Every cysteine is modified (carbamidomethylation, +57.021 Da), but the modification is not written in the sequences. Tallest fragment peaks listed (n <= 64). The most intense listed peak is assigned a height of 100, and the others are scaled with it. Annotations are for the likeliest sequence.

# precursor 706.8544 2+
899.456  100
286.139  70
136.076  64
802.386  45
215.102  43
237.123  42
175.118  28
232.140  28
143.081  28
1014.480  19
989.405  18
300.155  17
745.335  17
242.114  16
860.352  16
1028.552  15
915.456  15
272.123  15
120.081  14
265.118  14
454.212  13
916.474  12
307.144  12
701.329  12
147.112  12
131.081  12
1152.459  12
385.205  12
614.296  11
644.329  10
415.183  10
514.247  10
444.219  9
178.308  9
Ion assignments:
- y1+ +R, 175.118
- y2+ +G, 232.140
- y4+ +PD, 444.219
- y6+ +VT, 644.329
- y9+ +PSA, 899.456
- y10+ +D, 1014.480
- b2+ +VD, 215.102
- b3+ +A, 286.139
- b5+ +LD, 514.247
- internal DAL, 300.155
- internal DALD, 415.183
Assignment: VDALDPSAVTPDGR
Estimated confidence: 99%
PTMs: none
Theoretical neutral mass: 1411.6943 Da
Bonds covered: 8 of 13
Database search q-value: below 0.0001
Neutral mass: 1411.694 Da
Residues whose order the peaks leave open: V1-D2, P6-A8, V9-T10, P11-D12
Apparently also in the isolation window: GTTYEDAGYFCK (2+), giving y1+ 147.112, y2+ 307.144, y3+ 454.212, y6+ 745.335, y7+ 860.352, y8+ 989.405, y9+ 1152.459

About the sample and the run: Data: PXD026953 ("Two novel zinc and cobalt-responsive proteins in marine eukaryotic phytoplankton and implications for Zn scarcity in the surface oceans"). The sample: organism: Thalassiosira pseudonana; strain: CCMP1335; material: whole cells; treatment: zinc added (no cobalt); time: log phase; medium: EDTA-buffered trace metal seawater medium. The proteins had been digested by trypsin. Tandem mass spectra were obtained on Q Exactive.